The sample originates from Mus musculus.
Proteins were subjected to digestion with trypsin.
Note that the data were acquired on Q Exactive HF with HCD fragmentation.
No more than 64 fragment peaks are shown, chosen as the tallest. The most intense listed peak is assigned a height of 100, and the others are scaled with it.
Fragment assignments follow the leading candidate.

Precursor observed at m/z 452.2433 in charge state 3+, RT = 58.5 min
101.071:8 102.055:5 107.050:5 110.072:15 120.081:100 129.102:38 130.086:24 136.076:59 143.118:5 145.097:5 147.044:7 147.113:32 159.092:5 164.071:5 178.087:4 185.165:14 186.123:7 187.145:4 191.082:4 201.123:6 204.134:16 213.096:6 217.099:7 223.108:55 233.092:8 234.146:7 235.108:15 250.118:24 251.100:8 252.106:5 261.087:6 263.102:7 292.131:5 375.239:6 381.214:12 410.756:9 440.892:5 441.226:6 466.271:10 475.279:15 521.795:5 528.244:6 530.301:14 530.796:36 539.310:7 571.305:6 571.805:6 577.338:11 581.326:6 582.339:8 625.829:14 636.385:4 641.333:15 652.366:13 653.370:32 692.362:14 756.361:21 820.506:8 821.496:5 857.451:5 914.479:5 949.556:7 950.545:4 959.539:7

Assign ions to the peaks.
| m/z | ion |
|---|---|
| 147.113 | y1 +K |
| 204.134 | y2 +G |
| 636.385 | y5 +RYI |
| 375.239 | y6++ +L |
| 820.506 | y7 +A |
| 410.756 | y7++ |
| 949.556 | y8 +E |
| 475.279 | y8++ |
| 539.310 | y9++ +Q |
| 129.102 | y1-H2O |
| 130.086 | y1-NH3 |
| 186.123 | y2-H2O |
| 466.271 | y8-H2O++ |
| 530.301 | y9-H2O++ |
| 530.796 | y9-NH3++ |
| 261.087 | b2-NH3 |
| 250.118 | a2 |
| 101.071 | imm(Q) |
| 102.055 | imm(E) |
| 136.076 | imm(Y) |

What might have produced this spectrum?
NYQEALRYIGK (0.99)

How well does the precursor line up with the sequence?
Since the calculated m/z is 452.2420, the error works out to +2.9 ppm.